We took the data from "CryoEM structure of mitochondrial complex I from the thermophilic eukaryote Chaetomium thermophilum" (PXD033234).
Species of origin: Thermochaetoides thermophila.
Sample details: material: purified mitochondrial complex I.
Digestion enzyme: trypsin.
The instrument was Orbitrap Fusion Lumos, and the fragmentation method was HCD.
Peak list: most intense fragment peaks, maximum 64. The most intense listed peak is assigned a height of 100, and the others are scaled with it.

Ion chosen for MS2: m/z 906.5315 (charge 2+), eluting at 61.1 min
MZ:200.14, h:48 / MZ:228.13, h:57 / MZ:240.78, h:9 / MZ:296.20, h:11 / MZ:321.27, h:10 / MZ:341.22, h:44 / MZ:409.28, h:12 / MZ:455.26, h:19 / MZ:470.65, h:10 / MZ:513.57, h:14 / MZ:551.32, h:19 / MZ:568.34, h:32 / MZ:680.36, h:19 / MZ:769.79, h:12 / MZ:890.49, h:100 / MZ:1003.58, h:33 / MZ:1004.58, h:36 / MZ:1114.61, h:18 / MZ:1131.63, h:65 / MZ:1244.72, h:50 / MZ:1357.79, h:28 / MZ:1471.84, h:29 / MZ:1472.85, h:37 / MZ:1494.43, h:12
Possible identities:
* NLINLIQLPIGIGMFR (prob. 0.99)
PTMs: none
Molecular formula: C84H142N22O20S
Error: -0.4 ppm
Share of listed intensity explained: 88%
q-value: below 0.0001
Protein match: Mitochondrial inner membrane protein oxa1-like protein (CTHT_0069130, G0SH89)
Location: 311-326
Species: Chaetomium thermophilum
Observed mass: 1811.048 Da
Order not shown by the fragments: N1-L2, P9-I10, G11-R16
Fragment annotation:
- 200.14: a2
- 228.13: b2
- 341.22: b3
- 455.26: b4
- 551.32: b5-NH3
- 568.34: b5
- 680.36: y6
- 890.49: y8
- 1003.58: y9
- 1004.58: y9+i
- 1114.61: y10-NH3
- 1131.63: y10
- 1244.72: y11
- 1357.79: y12
- 1471.84: y13
- 1472.85: y13+i